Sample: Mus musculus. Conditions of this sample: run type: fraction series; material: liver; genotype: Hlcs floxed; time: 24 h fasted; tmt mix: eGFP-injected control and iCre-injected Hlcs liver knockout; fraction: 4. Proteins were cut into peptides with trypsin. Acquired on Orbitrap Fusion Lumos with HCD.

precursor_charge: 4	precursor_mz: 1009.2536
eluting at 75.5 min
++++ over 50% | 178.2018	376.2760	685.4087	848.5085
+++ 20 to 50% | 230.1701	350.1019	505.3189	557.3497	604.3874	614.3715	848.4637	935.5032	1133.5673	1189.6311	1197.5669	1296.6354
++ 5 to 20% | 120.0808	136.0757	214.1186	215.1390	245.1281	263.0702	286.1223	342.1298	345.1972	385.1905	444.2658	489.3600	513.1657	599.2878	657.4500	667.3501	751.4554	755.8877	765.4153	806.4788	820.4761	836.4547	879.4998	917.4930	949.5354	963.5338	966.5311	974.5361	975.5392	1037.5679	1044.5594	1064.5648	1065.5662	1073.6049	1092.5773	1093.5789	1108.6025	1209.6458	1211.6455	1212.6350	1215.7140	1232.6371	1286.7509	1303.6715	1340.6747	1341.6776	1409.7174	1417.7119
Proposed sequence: [+229.1629]-DVLGAYSM[+15.9949]DVITSTSFGVNVDSLNNPEDPFVEK[+229.1629], 99%
Modified residues: a TMT 6/10/11-plex tag on the N-terminus, oxidation on M8 and a TMT 6/10/11-plex tag on K33
Matched intensity: 73%
Bonds covered: 20 of 32
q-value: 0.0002
Source protein: Cytochrome P450 3A11 (Cyp3a11, Q64459)
Protein's organism: Mus musculus
Neutral mass: 4032.985 Da
Order not fixed by the main ion series: M8-D9, T12-L23
Ion assignments:
ion	m/z
imm. F	120.0808
imm. Y	136.0757
internal VN	214.1186
internal IT	215.1390
intact tag	230.1701
internal PF	245.1281
internal M[+15.9949]D	263.0702
internal PED	342.1298
b1	345.1972
internal SM[+15.9949]D	350.1019
y1	376.2760
b2	444.2658
y2	505.3189
internal YSM[+15.9949]D	513.1657
b3	557.3497
y3	604.3874
b4	614.3715
b5	685.4087
y4	751.4554
a6	820.4761
b6	848.4637
y5	848.5085
b7-H2O	917.4930
b7	935.5032
y6	963.5338
y7	1092.5773
y7 iso1	1093.5789
b9-CH4SO	1133.5673
y8	1189.6311
b9	1197.5669
b10-CH4SO	1232.6371
b10	1296.6354
y9	1303.6715
b11	1409.7174
y10	1417.7119